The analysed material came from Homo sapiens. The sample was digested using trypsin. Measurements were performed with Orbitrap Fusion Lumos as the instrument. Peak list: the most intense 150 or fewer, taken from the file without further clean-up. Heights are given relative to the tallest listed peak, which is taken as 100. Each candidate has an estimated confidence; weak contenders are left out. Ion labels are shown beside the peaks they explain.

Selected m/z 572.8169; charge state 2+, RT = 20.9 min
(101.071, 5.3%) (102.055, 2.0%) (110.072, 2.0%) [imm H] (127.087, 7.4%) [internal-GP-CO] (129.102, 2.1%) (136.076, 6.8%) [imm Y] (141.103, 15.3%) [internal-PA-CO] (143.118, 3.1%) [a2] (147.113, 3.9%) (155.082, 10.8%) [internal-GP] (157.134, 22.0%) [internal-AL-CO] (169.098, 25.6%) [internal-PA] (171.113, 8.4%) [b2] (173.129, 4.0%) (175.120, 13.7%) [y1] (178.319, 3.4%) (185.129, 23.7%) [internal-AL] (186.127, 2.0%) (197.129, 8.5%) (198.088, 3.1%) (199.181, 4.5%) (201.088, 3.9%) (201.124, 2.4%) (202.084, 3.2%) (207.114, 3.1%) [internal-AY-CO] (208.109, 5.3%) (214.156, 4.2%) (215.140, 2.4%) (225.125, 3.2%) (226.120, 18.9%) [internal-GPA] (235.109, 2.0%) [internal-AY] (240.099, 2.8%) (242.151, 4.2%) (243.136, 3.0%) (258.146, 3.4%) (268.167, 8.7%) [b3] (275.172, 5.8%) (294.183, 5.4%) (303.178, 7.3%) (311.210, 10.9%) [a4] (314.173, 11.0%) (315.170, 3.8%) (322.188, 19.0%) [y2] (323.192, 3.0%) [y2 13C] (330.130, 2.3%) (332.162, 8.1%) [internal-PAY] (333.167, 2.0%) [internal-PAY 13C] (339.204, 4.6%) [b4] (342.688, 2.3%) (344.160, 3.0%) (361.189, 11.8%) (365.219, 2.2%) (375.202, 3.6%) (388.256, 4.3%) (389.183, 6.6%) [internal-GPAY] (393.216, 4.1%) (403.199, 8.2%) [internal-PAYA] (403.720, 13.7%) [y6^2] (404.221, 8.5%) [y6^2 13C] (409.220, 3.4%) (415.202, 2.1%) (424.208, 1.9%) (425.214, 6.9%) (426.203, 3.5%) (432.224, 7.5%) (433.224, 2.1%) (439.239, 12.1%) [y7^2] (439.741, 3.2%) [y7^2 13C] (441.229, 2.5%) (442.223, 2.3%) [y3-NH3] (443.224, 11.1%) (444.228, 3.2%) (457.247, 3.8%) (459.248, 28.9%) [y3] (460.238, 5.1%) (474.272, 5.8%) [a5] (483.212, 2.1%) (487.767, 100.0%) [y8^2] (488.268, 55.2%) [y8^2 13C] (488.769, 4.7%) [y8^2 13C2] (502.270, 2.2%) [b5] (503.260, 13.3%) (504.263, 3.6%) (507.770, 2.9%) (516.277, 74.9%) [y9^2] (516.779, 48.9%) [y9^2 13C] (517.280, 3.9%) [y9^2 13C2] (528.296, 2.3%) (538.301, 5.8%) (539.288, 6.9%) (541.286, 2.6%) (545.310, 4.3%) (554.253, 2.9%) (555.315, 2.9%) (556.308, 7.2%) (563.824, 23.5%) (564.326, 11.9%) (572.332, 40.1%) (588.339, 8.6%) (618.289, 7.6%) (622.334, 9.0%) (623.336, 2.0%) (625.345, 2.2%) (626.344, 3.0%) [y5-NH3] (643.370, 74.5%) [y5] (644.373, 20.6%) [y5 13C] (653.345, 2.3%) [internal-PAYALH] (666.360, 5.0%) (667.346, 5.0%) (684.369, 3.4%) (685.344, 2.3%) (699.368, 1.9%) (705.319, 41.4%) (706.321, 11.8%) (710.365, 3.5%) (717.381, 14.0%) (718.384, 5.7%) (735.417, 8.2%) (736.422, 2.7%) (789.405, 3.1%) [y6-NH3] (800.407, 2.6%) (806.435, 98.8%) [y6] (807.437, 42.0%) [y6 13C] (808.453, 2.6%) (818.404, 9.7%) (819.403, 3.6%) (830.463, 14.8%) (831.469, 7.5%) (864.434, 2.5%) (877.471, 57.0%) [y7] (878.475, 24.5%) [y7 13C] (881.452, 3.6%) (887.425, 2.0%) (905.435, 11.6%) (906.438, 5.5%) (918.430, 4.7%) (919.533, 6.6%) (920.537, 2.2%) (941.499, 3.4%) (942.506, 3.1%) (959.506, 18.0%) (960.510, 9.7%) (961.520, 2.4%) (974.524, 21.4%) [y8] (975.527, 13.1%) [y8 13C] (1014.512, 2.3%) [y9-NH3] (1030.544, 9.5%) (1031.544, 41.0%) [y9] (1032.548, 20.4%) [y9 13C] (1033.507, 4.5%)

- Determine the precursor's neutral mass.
  Subtract 1.00728 from the m/z and multiply the result by 2: 1143.619 Da.

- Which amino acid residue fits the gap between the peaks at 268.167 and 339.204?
  Between the peaks lies a gap of 71.037, matching alanine (A), for which the residue mass is 71.037.

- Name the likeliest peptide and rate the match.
  IGPAYALHFR
Estimated probability: 99%
Likely also present: QISNLQQSISDAEQR, charge 3, m/z 572.96; its peaks: b2 = 242.151, y2 = 303.178, y3 = 432.224, b4 = 443.224, y4 = 503.260, b5 = 556.308, y5 = 618.289, b6 = 684.369, y6 = 705.319, y7 = 818.404, y8 = 905.435